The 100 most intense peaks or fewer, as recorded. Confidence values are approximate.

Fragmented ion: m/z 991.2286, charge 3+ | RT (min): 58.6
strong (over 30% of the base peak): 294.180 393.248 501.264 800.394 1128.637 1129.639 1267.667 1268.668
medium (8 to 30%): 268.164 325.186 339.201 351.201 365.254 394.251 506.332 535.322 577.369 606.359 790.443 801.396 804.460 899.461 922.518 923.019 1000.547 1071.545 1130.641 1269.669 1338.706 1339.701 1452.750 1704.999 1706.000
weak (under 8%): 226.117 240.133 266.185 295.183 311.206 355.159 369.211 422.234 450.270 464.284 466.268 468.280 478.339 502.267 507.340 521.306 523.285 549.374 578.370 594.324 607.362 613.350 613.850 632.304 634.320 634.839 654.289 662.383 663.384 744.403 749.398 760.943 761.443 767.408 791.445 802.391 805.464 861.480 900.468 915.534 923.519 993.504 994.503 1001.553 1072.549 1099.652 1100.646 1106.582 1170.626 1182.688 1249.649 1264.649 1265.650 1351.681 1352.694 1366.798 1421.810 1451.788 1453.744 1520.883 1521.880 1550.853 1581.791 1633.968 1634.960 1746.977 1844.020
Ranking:
1. APAVPVAPTPVQPPVVIAPVATVPAMPQEK: very high, 99%
Modified residues: none | Calculated monoisotopic mass: 2970.6616 Da | Bonds covered: 16 of 29 | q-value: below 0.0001 | Observed mass: 2970.664 Da | Residues the ladder does not order: A1-A3, P5-V6, P8-T9, P10-Q12, P14-V15, P19-V20, A21-T22, P24-A25, P27-K30
Labelled peaks: 501.264 is y4; 632.304 is y5; 800.394 is y7; 899.461 is y8; 1071.545 is y10; 1267.667 is y12; 1338.706 is y13; 1451.788 is y14; 1550.853 is y15; 1746.977 is y17; 1844.020 is y18; 922.518 is y18^2; 240.133 is b3; 339.201 is b4; 535.322 is b6; 606.359 is b7; 804.460 is b9; 1128.637 is b12; 1421.810 is b15; 1520.883 is b16; 1633.968 is b17; 1704.999 is b18; 1249.649 is y12-H2O; 311.206 is a4; 1100.646 is a12; 226.117 is int QP; 268.164 is int PAV; 294.180 is int PPV; 325.186 is int PVQ; 355.159 is int PQE; 369.211 is int VAPT; 393.248 is int PPVV; 464.284 is int PAVPV; 468.280 is int PVATV; 506.332 is int PPVVI; 523.285 is int PTPVQ; 577.369 is int PPVVIA; 654.289 is int PAMPQE; 295.183 is int PPV iso1; 394.251 is int PPVV iso1; 502.267 is y4 iso1; 507.340 is int PPVVI iso1; 578.370 is int PPVVIA iso1; 607.362 is b7 iso1; 801.396 is y7 iso1; 805.464 is b9 iso1; 900.468 is y8 iso1; 923.019 is y18^2 iso1; 923.519 is y18^2 iso2; 1072.549 is y10 iso1; 1129.639 is b12 iso1; 1130.641 is b12 iso2; 1268.668 is y12 iso1; 1269.669 is y12 iso2; 1339.701 is y13 iso1; 1521.880 is b16 iso1; 1634.960 is b17 iso1; 1706.000 is b18 iso1

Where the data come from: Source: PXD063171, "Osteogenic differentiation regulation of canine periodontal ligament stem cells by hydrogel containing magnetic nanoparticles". Species of origin: Canis lupus lupus. Conditions of this sample: material: periodontal ligament stem cells. Digestion enzyme: trypsin. Analysis was carried out on Q Exactive.